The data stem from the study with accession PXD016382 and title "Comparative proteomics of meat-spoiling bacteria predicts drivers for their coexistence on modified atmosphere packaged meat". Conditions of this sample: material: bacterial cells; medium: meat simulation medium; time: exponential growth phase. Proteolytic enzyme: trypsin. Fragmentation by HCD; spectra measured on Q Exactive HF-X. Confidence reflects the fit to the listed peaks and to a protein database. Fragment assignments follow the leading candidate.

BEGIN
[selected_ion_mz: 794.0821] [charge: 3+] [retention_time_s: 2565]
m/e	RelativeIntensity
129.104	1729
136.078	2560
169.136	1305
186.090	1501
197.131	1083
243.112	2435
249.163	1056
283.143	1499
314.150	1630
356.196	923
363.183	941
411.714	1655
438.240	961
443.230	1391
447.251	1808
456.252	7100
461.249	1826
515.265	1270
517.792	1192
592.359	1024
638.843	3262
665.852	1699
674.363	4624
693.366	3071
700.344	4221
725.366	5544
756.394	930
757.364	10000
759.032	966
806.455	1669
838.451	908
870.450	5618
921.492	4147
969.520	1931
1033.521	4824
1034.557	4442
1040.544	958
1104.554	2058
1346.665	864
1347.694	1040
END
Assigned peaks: y4 = 456.252, y6 = 700.344, y7 = 757.364, y8 = 870.450, y9 = 1033.521, y10 = 1104.554, y12 = 1346.665, b4 = 443.230, b7 = 725.366, b7(2+) = 363.183, b8(2+) = 411.714, b9 = 921.492, b9(2+) = 461.249, b10(2+) = 517.792, b12(2+) = 638.843, b13(2+) = 674.363, y1-H2O = 129.104, y4-H2O = 438.240, y7-CH4SO = 693.366, y8-CH4SO = 806.455, y9-CH4SO = 969.520, b13-NH3(2+) = 665.852, internal-PV-CO = 169.136, internal-AN = 186.090, internal-PV = 197.131, internal-NQ = 243.112, internal-PAN = 283.143, internal-NQA = 314.150, internal-INQ = 356.196, imm Y = 136.078
Ranking: {"KANEPANPVINQAYIGPM[Oxidation]PPDK": "99%"}
Modified residues: oxidation on M18
Molecular formula: C105H166N28O33S
Backbone bonds with an ion: 11 of 21
Protein: Phospholipid-binding protein (C122C_1042, A0A9Q3XT96)
Location: 101-122
Protein's organism: Leuconostoc gasicomitatum
Neutral mass: 2379.224 Da
Residues the ladder does not order: K1-E4, P5-N7, N11-Q12, P17-M18, P19-K22